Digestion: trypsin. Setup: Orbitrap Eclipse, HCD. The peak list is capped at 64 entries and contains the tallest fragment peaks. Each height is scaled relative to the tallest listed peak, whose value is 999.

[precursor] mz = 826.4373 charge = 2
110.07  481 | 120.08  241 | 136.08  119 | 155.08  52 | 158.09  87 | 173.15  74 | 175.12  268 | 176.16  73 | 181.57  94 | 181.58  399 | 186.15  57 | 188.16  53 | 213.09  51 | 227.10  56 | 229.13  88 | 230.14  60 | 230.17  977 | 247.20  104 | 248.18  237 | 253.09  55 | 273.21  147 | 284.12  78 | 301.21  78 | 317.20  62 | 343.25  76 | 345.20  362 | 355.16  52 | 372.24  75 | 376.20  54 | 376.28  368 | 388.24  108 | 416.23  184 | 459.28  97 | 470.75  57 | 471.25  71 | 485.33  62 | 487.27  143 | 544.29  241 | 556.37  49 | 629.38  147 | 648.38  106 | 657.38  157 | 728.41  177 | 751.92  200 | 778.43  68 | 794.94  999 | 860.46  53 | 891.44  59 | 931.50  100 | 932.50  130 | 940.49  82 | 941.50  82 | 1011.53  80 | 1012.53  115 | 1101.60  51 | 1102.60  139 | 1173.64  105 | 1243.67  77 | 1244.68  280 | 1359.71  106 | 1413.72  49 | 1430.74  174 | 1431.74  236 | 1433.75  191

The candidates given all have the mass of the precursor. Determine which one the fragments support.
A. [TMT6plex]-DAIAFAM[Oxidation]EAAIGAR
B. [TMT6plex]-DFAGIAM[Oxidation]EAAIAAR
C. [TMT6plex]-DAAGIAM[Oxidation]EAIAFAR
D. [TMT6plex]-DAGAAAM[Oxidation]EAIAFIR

Choice C, [TMT6plex]-DAAGIAM[Oxidation]EAIAFAR. b and y ions matched to peaks: 3 for A, 2 for B, 8 for C and 4 for D.

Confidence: 99%
Fragment ions:
tag ion	230.17
b1	345.20
y1	175.12
immonium F	120.08
b4	544.29
b2	416.23
b6	728.41
b5	657.38
a5	629.38
b3	487.27
a2	388.24
y6	648.38
y9-64	931.50
a3	459.28
y2-17	229.13
y1-17	158.09
b8-64 M+1	941.50
b8-64	940.49
b9-64	1011.53
y13-64	1243.67
a1	317.20
y3-17	376.20
y8-64	860.46
y11-64	1101.60